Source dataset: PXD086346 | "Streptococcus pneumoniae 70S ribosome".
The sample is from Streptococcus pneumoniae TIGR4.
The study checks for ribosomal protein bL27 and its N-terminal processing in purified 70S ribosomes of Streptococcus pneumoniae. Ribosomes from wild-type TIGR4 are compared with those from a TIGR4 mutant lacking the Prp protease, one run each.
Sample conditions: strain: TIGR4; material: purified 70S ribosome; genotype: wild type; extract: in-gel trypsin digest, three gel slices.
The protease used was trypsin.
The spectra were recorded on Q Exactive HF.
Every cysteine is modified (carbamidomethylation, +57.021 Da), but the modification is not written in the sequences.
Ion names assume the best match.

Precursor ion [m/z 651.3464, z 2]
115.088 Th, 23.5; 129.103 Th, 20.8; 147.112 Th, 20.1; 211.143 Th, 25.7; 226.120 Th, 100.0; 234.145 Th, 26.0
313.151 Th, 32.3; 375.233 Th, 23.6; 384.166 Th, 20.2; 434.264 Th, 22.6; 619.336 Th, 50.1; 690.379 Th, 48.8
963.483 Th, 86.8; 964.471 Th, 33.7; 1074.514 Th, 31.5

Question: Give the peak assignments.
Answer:
147.112: y1 +K
234.145: y2 +S
434.264: y4 +SL
619.336: y6 +GQ
690.379: y7 +A
963.483: y9 +SW
211.143: b2 +IP
129.103: y1-H2O
1074.514: y10-NH3
226.120: int. PQ
313.151: int. PQS

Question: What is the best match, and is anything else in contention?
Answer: IPQSWAGQSLSK (99%)

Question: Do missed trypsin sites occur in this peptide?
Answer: Missed sites: 0.